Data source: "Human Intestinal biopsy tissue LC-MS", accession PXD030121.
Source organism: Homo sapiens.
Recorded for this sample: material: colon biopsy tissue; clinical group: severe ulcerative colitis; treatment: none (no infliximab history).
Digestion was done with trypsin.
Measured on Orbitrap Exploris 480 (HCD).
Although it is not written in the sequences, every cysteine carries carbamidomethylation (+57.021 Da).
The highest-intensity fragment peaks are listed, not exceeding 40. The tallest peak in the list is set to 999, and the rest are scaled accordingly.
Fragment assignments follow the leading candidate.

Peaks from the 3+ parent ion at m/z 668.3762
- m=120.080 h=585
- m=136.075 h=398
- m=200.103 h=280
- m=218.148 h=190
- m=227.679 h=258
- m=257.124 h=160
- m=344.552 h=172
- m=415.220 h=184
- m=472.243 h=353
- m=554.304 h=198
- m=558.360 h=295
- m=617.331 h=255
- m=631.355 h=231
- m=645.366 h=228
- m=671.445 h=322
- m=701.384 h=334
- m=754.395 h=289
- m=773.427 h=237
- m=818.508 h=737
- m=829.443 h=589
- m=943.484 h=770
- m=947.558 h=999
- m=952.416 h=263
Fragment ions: [(218.148, "y2"), (558.360, "y5"), (671.445, "y6"), (818.508, "y7"), (947.558, "y8"), (701.384, "b7"), (829.443, "b8"), (415.220, "b8²⁺"), (943.484, "b9"), (472.243, "b9²⁺"), (200.103, "AQ internal"), (120.080, "immonium F")]
Best candidate: KLEATSAQNIEFLQVIAK (good)
Modified residues: none; Elemental formula: C90H151N23O28; Mass error: -1.6 ppm; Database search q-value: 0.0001; From protein: Outer dense fiber protein 2 (ODF2, Q5BJF6); Observed mass: 2002.107 Da